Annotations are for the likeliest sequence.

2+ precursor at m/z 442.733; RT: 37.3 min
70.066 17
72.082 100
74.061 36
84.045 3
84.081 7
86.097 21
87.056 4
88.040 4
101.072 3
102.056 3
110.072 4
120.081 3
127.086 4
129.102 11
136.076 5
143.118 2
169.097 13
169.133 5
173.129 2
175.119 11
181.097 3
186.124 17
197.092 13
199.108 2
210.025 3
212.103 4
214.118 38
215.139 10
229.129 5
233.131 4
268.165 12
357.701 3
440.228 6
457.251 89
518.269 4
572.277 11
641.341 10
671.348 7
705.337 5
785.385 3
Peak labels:
175.119: y1
457.251: y4
229.129: y4^2
572.277: y5
671.348: y6
785.385: y7
214.118: b2
440.228: y4-NH3
197.092: b2-NH3
186.124: a2
212.103: internal-PN
70.066: immonium P
72.082: immonium V
87.056: immonium N
88.040: immonium D
ID: VNVDPNAR, confident
Modifications: none
Backbone bonds with an ion: 5 of 7
Measured neutral mass: 883.451 Da
Peptide ends: one end was not made by the enzyme

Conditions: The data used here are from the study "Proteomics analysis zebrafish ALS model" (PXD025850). Sample: Danio rerio. Experimental condition: material: whole larvae; time: 6 days post fertilization. Digestion was done with trypsin. Spectra were acquired on Q Exactive.